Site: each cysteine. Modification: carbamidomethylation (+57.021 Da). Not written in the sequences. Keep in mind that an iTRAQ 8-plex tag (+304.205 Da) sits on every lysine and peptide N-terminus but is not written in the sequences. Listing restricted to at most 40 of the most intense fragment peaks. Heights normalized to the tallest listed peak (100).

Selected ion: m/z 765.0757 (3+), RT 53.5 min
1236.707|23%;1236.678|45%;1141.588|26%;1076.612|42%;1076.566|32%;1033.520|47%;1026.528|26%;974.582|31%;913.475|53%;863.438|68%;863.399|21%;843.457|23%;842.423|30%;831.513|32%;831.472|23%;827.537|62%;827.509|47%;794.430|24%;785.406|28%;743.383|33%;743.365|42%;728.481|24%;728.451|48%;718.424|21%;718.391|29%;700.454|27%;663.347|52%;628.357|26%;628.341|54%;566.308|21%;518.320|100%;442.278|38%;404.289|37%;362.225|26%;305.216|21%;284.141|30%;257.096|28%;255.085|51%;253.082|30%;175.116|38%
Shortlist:
1. GWDAEIGIAPWQVMLFR: probable, 90%
Share of listed intensity explained: 9%
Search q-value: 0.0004
Protein: Prothrombin (F2, A0ABI7XSQ2)
Taxon: Felis catus
Peak annotations: [(1033.520, "b7"), (175.116, "y1"), (1076.566, "y8"), (566.308, "y4")]

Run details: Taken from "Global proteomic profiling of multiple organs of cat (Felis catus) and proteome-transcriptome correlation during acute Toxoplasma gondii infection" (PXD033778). Species of origin: Felis catus. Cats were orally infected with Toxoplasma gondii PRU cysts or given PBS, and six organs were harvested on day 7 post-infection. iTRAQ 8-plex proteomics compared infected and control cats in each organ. The sample: time: 7 days post-infection. Peptides were generated by digestion with trypsin. MS instrument: TripleTOF 5600.